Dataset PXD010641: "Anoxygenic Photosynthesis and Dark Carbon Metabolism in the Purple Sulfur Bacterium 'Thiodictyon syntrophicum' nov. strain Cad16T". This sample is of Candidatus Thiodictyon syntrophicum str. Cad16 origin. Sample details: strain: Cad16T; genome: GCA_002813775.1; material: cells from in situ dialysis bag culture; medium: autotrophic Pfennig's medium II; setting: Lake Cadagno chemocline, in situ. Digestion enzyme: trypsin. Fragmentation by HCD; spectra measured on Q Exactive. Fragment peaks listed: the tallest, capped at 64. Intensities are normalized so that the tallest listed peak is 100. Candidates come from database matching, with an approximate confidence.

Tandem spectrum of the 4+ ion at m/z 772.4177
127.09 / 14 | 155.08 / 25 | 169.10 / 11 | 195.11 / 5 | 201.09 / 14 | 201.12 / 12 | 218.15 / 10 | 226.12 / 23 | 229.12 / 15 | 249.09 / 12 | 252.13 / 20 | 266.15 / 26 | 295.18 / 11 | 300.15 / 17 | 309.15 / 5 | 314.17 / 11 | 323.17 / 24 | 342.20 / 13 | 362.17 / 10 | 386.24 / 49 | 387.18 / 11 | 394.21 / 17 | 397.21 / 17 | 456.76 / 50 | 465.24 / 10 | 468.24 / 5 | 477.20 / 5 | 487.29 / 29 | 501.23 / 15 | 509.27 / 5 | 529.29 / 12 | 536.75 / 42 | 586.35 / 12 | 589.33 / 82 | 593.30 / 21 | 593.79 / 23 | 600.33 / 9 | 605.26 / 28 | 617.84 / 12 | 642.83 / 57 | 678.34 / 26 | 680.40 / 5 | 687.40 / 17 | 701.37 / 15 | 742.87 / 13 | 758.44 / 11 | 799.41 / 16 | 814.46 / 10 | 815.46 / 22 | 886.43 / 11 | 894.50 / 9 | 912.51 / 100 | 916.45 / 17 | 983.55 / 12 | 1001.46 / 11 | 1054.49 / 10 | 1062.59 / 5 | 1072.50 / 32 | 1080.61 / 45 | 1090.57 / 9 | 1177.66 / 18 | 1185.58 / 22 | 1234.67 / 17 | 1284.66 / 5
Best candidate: M[Oxidation]TIDQPALDALVAEIIAAGPPAPGATVTPAAK - confident
Mods: oxidation on M1; Monoisotopic mass: 3085.6369 Da; Precursor mass error: +1.5 ppm; Bonds covered: 21 of 31; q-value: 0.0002; Source protein: peptidylprolyl isomerase (THSYN_28850, A0A2K8UG46); Residues: 302-333; Species: Candidatus Thiodictyon; Order taken from the database: M1-T2, P6-L8, A13-A18, P29-A30, A31-K32
Ion assignments: {"internal GP-CO": 127.09, "internal GP": 155.08, "internal PA": 169.10, "internal PP": 195.11, "internal AE": 201.09, "y2-NH3": 201.12, "y2": 218.15, "internal QP": 226.12, "internal ID": 229.12, "b2": 249.09, "internal GPP": 252.13, "internal PPA": 266.15, "internal ALD": 300.15, "internal AEI": 314.17, "internal AGPP": 323.17, "b3": 362.17, "y4": 386.24, "internal PAPGA": 394.21, "internal PALD": 397.21, "y10++": 456.76, "internal PALDA": 468.24, "b4": 477.20, "y5": 487.29, "y6": 586.35, "y13++": 589.33, "b5": 605.26, "y14++": 617.84, "y7": 687.40, "y8": 758.44, "y9": 815.46, "b8": 886.43, "y10-H2O": 894.50, "y10": 912.51, "y11": 983.55, "b9": 1001.46, "b10-H2O": 1054.49, "y12-H2O": 1062.59, "b10": 1072.50, "y12": 1080.61, "y13": 1177.66, "b11": 1185.58, "y14": 1234.67, "b12": 1284.66}